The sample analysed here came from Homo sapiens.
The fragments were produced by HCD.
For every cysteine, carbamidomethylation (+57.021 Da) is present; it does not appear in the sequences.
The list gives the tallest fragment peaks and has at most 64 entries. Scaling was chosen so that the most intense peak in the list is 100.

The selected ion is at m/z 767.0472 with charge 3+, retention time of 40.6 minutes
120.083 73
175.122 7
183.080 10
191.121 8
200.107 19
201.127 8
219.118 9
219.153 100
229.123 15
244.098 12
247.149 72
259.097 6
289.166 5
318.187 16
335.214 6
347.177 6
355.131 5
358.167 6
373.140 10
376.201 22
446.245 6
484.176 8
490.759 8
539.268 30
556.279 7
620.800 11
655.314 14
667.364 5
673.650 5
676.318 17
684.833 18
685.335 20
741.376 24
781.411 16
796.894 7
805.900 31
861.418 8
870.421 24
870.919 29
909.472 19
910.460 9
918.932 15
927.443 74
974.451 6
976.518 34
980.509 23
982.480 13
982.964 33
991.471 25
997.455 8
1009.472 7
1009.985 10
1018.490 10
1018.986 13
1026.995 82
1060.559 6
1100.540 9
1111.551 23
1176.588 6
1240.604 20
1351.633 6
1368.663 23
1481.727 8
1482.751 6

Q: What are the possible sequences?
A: VFAQNEEIQEMAQNKFIM[+15.9949]L
Certainty: good, 95%

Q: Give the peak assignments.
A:
mz,ion
120.083,immonium F
219.153,a2
247.149,b2
318.187,b3
446.245,b4
490.759,y8^2+
556.279,y9^2+
620.800,y10^2+
676.318,y11-NH3^2+
684.833,y11^2+
685.335,y11^2+ isotope
741.376,y12^2+
796.894,y13-H2O^2+
805.900,y13^2+
861.418,y14-H2O^2+
870.421,y14^2+
870.919,y14^2+ isotope
909.472,y7
918.932,y15-NH3^2+
927.443,y15^2+
980.509,y8
982.480,y16-H2O^2+
982.964,y16-NH3^2+
991.471,y16^2+
1018.490,y17-NH3^2+
1018.986,y17-NH3^2+ isotope
1026.995,y17^2+
1100.540,y18^2+
1111.551,y9
1240.604,y10
1351.633,y11-NH3
1368.663,y11
1481.727,y12

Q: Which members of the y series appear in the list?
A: y7, y8, y9, y10, y11, y12, y13, y14, y15, y16, y17 and y18.

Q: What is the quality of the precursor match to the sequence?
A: The mass error is +7.5 ppm, as the calculated m/z is 767.0414.